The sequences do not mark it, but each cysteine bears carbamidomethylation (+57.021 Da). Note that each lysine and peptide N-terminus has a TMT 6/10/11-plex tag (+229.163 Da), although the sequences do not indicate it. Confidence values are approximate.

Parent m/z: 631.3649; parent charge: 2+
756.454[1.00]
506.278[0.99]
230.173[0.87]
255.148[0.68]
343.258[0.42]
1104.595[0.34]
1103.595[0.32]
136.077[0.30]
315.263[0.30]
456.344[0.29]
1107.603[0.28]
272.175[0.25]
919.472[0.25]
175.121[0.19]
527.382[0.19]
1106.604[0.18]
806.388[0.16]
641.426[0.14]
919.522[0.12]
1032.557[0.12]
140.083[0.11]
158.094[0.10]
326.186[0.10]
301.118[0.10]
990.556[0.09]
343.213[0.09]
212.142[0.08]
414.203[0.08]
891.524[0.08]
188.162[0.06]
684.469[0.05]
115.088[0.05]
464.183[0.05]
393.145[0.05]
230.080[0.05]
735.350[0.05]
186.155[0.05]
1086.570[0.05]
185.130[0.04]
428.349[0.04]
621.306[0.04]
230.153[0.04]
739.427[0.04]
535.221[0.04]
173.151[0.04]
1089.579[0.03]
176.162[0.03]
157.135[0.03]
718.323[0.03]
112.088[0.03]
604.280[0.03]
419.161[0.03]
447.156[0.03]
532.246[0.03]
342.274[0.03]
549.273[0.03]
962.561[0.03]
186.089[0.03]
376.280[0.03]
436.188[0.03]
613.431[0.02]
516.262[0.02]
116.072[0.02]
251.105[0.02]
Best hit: IIANDYAPR
Confidence: almost certain, 99%
Theoretical neutral mass: 1260.7029 Da | Mass error: +9.8 ppm | Intensity explained: 77% | Bonds covered: 8 of 8 | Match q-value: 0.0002 | Taxon: Desulfitobacterium hafniense | Stretches of unproven order: none
Peak labels: 175.121 [y1] | 272.175 [y2] | 343.213 [y3] | 506.278 [y4] | 621.306 [y5] | 735.350 [y6] | 806.388 [y7] | 919.472 [y8] | 343.258 [b1] | 456.344 [b2] | 527.382 [b3] | 641.426 [b4] | 756.454 [b5] | 919.522 [b6] | 990.556 [b7] | 158.094 [y1-NH3] | 255.148 [y2-NH3] | 326.186 [y3-NH3] | 604.280 [y5-NH3] | 718.323 [y6-NH3] | 739.427 [b5-NH3] | 315.263 [a1] | 428.349 [a2] | 613.431 [a4] | 891.524 [a6] | 962.561 [a7] | 157.135 [int. IA-CO] | 185.130 [int. IA] | 186.089 [int. AN] | 230.080 [int. ND] | 301.118 [int. AND] | 393.145 [int. NDY] | 414.203 [int. IAND] | 464.183 [int. ANDY] | 112.088 [imm(R-NH3)] | 136.077 [imm(Y)] | 230.173 [cleaved tag]

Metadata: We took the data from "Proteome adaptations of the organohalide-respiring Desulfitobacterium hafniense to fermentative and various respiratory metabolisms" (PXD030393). The sample was prepared from Desulfitobacterium hafniense DCB-2. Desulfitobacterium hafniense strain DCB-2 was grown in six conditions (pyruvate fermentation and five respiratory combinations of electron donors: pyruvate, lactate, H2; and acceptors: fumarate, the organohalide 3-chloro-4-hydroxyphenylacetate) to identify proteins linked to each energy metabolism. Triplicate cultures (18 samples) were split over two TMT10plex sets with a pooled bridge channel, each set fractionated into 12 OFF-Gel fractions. Conditions of this sample: strain: DCB-2; material: cells; extract: OFF-Gel peptide fraction; fraction: 07. Digestion enzyme: trypsin. MS2 spectra: HCD, acquired on Orbitrap Fusion Lumos.